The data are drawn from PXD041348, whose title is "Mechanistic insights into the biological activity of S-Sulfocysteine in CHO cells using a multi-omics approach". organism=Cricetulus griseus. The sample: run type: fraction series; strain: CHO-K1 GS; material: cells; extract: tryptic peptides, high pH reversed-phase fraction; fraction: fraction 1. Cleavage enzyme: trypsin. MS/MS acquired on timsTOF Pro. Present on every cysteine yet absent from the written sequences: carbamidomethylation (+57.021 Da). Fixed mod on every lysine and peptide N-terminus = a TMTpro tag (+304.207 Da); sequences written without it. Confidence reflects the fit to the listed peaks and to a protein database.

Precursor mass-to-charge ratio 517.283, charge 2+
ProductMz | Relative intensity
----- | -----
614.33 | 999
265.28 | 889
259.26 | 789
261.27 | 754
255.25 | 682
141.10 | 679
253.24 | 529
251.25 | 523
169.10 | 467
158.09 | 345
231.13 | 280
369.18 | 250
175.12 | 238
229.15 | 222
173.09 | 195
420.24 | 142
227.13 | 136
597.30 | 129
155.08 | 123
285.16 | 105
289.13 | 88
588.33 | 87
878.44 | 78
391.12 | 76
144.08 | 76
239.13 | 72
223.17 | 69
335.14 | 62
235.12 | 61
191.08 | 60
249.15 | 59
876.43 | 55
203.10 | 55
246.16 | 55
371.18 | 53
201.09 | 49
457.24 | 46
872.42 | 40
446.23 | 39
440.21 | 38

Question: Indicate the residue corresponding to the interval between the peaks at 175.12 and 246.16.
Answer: The gap comes to 71.04. The residue that fits is alanine (A), residue mass 71.04.

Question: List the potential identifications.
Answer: DPAAEAR, probability 0.95

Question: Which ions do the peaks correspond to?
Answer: 614.33 y6; 158.09 y1-NH3; 369.18 PAAE internal; 175.12 y1; 420.24 b1; 597.30 y6-NH3; 588.33 b3; 246.16 y2; 446.23 y4; 440.21 PAAEA internal

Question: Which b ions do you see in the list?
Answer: b1 and b3.